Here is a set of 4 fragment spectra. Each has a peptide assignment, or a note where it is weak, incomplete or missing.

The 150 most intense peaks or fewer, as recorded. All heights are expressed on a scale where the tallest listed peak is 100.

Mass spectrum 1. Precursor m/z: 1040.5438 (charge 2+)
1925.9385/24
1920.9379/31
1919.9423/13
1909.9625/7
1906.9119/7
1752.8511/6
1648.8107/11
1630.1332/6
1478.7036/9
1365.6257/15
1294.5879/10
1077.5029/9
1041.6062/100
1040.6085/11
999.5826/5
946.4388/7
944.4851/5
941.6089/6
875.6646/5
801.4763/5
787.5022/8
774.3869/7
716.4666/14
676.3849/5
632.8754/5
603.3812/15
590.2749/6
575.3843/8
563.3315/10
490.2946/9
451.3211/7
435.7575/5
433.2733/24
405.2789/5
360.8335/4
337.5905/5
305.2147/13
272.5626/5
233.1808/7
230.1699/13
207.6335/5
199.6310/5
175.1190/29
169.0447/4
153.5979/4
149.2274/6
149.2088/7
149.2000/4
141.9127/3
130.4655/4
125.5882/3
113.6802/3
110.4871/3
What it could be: not identified
Precursor neutral mass: 2079.073 Da

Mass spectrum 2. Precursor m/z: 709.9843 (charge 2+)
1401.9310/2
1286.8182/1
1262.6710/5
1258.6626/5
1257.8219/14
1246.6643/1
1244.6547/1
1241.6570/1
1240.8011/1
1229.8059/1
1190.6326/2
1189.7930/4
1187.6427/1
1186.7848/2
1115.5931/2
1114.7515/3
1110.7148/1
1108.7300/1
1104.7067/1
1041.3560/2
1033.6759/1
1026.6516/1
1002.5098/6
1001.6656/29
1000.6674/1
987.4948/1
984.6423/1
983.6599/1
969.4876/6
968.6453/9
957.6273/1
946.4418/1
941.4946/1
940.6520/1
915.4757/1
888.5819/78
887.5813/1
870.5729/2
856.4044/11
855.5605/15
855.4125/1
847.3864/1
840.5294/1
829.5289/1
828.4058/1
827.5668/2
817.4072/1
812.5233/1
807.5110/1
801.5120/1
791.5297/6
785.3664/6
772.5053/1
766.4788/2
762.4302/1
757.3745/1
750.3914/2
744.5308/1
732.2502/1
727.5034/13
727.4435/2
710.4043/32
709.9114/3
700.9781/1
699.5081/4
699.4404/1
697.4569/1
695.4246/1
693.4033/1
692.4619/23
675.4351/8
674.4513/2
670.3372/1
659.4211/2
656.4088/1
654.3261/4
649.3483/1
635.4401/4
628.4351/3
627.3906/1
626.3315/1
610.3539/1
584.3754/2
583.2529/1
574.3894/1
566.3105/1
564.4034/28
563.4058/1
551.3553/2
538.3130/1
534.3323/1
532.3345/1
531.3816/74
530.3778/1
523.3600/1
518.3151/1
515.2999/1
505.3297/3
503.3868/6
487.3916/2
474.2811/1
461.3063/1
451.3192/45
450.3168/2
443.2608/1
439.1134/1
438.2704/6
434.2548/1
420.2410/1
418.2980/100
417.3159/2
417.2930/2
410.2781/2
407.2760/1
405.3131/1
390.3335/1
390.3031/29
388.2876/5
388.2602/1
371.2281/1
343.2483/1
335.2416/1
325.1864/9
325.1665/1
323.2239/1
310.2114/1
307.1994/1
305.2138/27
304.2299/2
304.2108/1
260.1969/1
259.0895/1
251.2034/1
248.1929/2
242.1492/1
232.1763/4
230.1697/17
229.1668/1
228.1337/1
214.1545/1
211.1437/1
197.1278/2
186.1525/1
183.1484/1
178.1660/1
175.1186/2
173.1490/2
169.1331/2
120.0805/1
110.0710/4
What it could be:
1. [TMTpro]-ILPVQLK[TMTpro] (confidence 95%)
Precursor neutral mass: 1417.954 Da
Order not shown by the fragments: none
Peak identities: int. PV-CO 169.1331 | int. LP-CO 183.1484 | int. PV 197.1278 | int. LP 211.1437 | int. QL-CO 214.1545 | int. VQ 228.1337 | int. QL 242.1492 | tag ion 305.2138 | int. LPV 310.2114 | int. PVQ 325.1864 | a1 390.3031 | b1 418.2980 | int. LPVQ 438.2704 | y1 451.3192 | a2 503.3868 | b2 531.3816 | y2 564.4034 | b3 628.4351 | y3-H2O 674.4513 | y3-NH3 675.4351 | y3 692.4619 | a4 699.5081 | parent-H2O++ 700.9781 | b4 727.5034 | y4 791.5297 | a5 827.5668 | b5 855.5605 | y5 888.5819 | a6 940.6520 | b6 968.6453 | y6-NH3 984.6423 | y6 1001.6656

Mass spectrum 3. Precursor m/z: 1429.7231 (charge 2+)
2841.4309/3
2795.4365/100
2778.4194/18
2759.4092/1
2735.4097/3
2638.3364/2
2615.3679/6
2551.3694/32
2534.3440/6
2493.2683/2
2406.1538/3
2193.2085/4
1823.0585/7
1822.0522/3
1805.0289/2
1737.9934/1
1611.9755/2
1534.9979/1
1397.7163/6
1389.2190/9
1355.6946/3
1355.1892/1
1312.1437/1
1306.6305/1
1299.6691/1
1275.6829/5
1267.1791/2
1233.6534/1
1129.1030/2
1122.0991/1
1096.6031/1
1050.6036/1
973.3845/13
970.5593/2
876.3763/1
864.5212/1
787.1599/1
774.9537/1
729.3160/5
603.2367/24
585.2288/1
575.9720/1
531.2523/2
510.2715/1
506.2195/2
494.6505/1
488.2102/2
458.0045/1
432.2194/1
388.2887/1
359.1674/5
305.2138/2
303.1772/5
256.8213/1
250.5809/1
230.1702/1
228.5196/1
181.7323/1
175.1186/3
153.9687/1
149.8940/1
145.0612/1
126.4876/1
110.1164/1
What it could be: unassigned
Precursor neutral mass: 2857.432 Da

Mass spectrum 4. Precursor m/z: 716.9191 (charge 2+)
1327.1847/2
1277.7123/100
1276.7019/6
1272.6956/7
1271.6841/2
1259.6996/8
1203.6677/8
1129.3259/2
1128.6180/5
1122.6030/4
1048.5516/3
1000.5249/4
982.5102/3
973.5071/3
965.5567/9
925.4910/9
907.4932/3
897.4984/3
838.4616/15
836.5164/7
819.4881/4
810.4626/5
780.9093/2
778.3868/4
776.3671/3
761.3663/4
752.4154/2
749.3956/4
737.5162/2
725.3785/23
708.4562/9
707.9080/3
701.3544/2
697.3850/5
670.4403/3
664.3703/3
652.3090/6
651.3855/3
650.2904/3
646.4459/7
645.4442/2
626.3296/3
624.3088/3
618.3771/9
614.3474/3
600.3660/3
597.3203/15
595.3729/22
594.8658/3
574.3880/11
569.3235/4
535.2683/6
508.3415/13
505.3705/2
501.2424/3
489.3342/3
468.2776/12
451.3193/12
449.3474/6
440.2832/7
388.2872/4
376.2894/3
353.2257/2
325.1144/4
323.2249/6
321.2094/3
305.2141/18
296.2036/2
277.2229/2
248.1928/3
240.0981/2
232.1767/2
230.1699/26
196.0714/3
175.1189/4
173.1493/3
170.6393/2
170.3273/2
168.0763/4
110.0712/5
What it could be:
1. [TMTpro]-YTLQDGK[TMTpro] (confidence 30%)
Precursor neutral mass: 1431.824 Da
Peak identities: tag ion 305.2141 | a1 440.2832 | y1 451.3193 | b1 468.2776 | y2 508.3415 | b2 569.3235 | parent-H2O++ 707.9080 | b4 810.4626 | a5 897.4984 | b5-H2O 907.4932 | b5 925.4910 | y6 965.5567 | b6 982.5102

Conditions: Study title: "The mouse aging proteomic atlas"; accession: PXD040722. The analysed material came from Mus musculus. The proteins had been digested by trypsin. Note that the instrument was Orbitrap Fusion Lumos.